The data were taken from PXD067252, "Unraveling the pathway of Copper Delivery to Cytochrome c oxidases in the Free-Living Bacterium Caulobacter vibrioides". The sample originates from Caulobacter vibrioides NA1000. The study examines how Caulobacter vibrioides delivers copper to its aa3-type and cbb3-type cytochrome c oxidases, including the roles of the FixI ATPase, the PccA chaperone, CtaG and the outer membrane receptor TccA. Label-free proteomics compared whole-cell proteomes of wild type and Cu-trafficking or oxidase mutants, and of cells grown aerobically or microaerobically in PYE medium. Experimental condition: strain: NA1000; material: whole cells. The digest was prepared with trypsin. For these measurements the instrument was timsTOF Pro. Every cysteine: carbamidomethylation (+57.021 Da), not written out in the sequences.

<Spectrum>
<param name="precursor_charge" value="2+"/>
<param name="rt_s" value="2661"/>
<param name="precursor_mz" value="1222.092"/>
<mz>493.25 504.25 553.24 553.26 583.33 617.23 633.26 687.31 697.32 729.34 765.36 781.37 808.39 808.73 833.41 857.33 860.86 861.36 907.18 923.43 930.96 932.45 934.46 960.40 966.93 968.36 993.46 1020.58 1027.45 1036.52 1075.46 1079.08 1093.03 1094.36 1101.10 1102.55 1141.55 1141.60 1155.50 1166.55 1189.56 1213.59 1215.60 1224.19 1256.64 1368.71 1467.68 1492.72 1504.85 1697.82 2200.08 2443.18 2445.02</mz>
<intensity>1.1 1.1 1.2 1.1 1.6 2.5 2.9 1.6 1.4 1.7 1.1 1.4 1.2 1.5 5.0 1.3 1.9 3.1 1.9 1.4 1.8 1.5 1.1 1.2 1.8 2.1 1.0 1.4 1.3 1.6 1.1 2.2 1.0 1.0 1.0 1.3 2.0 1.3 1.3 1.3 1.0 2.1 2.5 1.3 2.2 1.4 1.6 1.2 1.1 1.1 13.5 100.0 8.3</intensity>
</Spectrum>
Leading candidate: IM(ox)EGDALDDVINPLIAEDQAER
Probability correct: 60%
Also possible: anything else (prob. 40%)
Precursor neutral mass: 2442.169 Da
Annotation:
861.36 b(8)
633.26 b(6)
1213.59 precursor-NH3++
1368.71 y(12)
1141.60 y(10)
1075.46 b(10)
1697.82 y(15)